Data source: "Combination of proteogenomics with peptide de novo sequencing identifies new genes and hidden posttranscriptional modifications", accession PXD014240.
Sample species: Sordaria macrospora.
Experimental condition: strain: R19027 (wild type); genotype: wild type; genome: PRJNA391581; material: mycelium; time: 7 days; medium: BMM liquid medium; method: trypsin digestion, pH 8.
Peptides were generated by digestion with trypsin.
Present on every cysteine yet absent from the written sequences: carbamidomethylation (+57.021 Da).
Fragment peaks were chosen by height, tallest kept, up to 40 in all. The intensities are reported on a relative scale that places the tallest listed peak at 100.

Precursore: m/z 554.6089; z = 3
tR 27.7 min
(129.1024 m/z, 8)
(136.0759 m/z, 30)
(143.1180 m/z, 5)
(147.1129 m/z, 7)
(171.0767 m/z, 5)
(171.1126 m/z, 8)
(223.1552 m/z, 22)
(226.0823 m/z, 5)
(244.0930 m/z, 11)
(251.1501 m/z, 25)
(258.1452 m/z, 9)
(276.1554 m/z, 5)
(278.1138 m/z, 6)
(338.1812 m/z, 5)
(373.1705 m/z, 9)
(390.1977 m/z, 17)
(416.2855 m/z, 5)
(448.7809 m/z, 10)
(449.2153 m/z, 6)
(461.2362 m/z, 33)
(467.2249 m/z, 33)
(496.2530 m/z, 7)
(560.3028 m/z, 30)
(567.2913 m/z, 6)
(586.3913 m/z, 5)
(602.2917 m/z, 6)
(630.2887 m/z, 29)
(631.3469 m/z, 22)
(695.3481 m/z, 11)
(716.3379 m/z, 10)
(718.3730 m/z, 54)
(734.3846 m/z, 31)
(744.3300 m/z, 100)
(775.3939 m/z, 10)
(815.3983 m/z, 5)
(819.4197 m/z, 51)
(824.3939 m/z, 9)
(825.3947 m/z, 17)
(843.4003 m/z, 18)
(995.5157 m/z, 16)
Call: HISEYNVTSAVANEK [confident]
Modified residues: none
Chemical formula: C71H112N20O26
Calculated mass: 1660.8057 Da
Intensity explained: 81%
Backbone bonds with an ion: 13 of 14
Source protein: C-1-tetrahydrofolate synthase, cytoplasmic (SMACR_06300, A0A8S9A023)
Order not shown by the fragments: H1-I2
Assigned peaks: 129.1024 y1-H2O | 136.0759 imm(Y) | 147.1129 y1 | 223.1552 a2 | 226.0823 internal-NE-H2O | 244.0930 internal-NE | 251.1501 b2 | 258.1452 y2-H2O | 276.1554 y2 | 278.1138 internal-YN | 338.1812 b3 | 373.1705 y3-NH3 | 390.1977 y3 | 449.2153 b4-H2O | 461.2362 y4 | 467.2249 b4 | 560.3028 y5 | 602.2917 a5 | 630.2887 b5 | 631.3469 y6 | 716.3379 a6 | 718.3730 y7 | 744.3300 b6 | 819.4197 y8 | 825.3947 b7-H2O | 843.4003 b7
Looks chimeric with: IGIEQAGTYR, charge 2, m/z 554.29; its peaks: 171.1126 b2 | 496.2530 y4 | 567.2913 y5 | 695.3481 y6 | 824.3939 y7